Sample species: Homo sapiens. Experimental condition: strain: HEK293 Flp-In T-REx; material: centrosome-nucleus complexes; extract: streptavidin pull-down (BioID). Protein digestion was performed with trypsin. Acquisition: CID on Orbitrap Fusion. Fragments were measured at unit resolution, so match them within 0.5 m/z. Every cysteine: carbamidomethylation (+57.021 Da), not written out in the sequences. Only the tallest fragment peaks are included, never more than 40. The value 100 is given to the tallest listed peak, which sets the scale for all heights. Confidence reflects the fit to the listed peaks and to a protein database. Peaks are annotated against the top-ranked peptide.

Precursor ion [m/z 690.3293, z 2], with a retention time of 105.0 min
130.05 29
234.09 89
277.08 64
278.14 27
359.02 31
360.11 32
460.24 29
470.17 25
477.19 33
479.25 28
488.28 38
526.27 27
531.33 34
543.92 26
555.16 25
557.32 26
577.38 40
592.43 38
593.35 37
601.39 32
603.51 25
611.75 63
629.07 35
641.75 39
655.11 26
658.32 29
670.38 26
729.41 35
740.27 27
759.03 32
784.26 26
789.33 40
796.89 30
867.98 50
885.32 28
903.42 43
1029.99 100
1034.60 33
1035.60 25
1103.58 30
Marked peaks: 234.09 = y2; 277.08 = b2; 903.42 = y8; 592.43 = y5; 477.19 = b4; 1103.58 = y10; 130.05 = y1-NH3; 885.32 = y8-H2O
Best candidate: IYEAPDVMNLSQ
Estimated confidence: moderate